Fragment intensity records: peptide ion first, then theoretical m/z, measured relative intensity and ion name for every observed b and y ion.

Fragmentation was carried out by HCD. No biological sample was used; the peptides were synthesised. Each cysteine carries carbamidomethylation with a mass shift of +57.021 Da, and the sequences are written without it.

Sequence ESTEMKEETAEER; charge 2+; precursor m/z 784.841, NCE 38
175.119 370 y1
217.082 90 b2
304.162 460 y2
318.130 120 b3
433.204 60 y3
447.172 100 b4
496.238 90 y8²⁺
504.241 160 y4
561.758 90 y9²⁺
605.289 350 y5
676.804 70 y11²⁺
720.320 70 y12²⁺
734.332 450 y6
863.374 999 y7
991.469 779 y8
1122.510 470 y9
1251.552 170 y10
1352.600 70 y11

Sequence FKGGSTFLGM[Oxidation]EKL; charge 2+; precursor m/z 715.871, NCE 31
260.197 200 y2
276.171 642 b2
333.192 43 b3
389.239 71 y3
477.246 57 b5
536.275 57 y4
578.293 86 b6
593.296 342 y5
642.337 500 y12²⁺
650.324 86 b12²⁺
706.380 171 y6
725.362 86 b7
838.446 128 b8
853.449 114 y7
895.467 43 b9
954.496 100 y8
1041.529 57 y9
1042.503 128 b10
1098.550 86 y10
1155.571 999 y11
1171.545 143 b11

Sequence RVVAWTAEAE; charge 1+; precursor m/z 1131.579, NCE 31
355.245 120 b3
426.282 150 b4
612.362 140 b5
713.409 140 b6
913.489 999 b8
984.526 290 b9

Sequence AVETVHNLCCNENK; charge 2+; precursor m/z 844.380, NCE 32
147.113 250 y1
171.113 679 b2
261.156 639 y2
300.155 310 b3
390.198 90 y3
401.203 460 b4
500.271 90 b5
504.241 210 y4
594.748 589 y9²⁺
637.330 340 b6
644.282 130 y10²⁺
649.784 40 b11²⁺
664.272 230 y5
694.806 250 y11²⁺
714.306 40 b12²⁺
751.373 320 b7
759.327 280 y12²⁺
808.861 30 y13²⁺
824.303 420 y6
864.457 280 b8
937.387 350 y7
1024.488 180 b9
1051.430 689 y8
1184.519 60 b10
1188.488 999 y9
1287.557 150 y10
1298.562 100 b11
1388.604 100 y11
1427.604 150 b12
1517.647 70 y12
1541.647 40 b13

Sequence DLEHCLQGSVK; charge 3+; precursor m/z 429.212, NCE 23
147.113 90 y1
229.118 240 b2
246.181 20 y2
259.650 20 y5²⁺
333.213 30 y3
384.671 40 b6²⁺
390.235 579 y4
448.700 60 b7²⁺
464.737 200 y8²⁺
518.293 260 y5
529.258 999 y9²⁺
585.800 90 y10²⁺
631.377 50 y6
655.250 90 b5
768.334 110 b6
791.408 140 y7

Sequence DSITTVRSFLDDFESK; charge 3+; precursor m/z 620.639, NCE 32
147.113 60 y1
203.066 100 b2
234.145 240 y2
316.150 20 b3
363.187 30 y3
417.198 20 b4
510.256 100 y4
622.301 30 y10²⁺
625.283 90 y5
671.836 90 y11²⁺
722.359 280 y12²⁺
740.310 60 y6
772.883 999 y13²⁺
829.425 240 y14²⁺
853.394 30 y7
860.447 20 b8